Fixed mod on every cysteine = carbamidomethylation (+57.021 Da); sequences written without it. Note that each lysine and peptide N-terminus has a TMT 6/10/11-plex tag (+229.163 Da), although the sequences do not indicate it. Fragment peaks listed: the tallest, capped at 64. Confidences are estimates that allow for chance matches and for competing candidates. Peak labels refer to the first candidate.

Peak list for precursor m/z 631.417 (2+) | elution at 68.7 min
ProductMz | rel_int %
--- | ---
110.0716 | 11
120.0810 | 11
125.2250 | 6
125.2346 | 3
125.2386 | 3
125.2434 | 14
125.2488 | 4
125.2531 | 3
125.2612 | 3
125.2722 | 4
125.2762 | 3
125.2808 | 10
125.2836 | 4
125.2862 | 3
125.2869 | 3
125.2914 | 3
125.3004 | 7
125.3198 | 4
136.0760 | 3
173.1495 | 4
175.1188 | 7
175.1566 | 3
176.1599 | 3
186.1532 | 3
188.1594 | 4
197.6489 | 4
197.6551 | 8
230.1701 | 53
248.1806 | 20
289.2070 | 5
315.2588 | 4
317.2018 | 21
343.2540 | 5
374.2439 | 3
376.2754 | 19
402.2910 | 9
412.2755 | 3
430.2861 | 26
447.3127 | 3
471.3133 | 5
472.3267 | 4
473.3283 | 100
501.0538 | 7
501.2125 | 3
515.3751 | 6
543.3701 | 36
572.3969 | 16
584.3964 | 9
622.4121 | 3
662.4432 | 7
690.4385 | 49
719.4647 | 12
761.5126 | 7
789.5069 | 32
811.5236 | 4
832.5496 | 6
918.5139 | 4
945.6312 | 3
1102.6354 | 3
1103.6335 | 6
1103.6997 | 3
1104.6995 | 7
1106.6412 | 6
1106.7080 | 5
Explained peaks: 120.0810 F immonium, 230.1701 tag ion, 289.2070 a1, 317.2018 b1, 374.2439 int. LLF, 376.2754 y1, 402.2910 a2, 412.2755 b2-H2O, 430.2861 b2, 473.3283 y2, 515.3751 a3, 543.3701 b3, 572.3969 y3, 622.4121 precursor-H2O++, 662.4432 a4, 690.4385 b4, 719.4647 y4, 761.5126 a5, 789.5069 b5, 832.5496 y5, 945.6312 y6
Potential peptides: {"SLLFVPK": "very strong"}
Molecular formula: C56[13C]8H106N10[15N]2O13; Residues the ladder does not order: none

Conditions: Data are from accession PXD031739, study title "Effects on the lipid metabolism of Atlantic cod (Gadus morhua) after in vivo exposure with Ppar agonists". The specimen is from Gadus morhua. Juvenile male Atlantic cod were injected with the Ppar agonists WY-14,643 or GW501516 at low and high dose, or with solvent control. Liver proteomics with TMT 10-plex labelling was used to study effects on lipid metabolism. Experimental condition: material: liver. Protease: trypsin. Fragment spectra were generated by HCD and measured on Q Exactive.